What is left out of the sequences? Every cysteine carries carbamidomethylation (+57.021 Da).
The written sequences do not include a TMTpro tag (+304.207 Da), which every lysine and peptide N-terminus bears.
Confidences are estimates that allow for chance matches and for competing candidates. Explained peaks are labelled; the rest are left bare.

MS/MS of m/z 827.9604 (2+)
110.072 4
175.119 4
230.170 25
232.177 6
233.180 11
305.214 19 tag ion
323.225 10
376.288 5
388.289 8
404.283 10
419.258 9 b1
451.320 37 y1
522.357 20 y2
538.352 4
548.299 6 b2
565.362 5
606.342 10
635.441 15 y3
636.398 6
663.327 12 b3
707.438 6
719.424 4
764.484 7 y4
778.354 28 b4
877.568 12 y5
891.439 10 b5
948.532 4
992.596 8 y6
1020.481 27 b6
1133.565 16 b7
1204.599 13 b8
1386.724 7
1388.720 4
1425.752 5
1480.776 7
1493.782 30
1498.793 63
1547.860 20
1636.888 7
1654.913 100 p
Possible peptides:
1) NEDDLELAK (0.99)
Molecular formula: C59[13C]14H121N13[15N]4O25
Theoretical neutral mass: 1653.9071 Da
Mass error: -0.5 ppm
Intensity explained: 56%
Cleavages seen: 8 of 8
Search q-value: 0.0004
Precursor neutral mass: 1653.906 Da
Order taken from the database: none

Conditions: The sample was sourced from Python bivittatus. Recorded for this sample: material: heart ventricle tissue; mixed: pooled feeding timepoints (TMT multiplex). The peptides come from proteins digested with trypsin. Data were collected on Q Exactive HF-X. These are deconvoluted peaks, so an ion of higher charge, the precursor included, can appear at its 1+ m/z.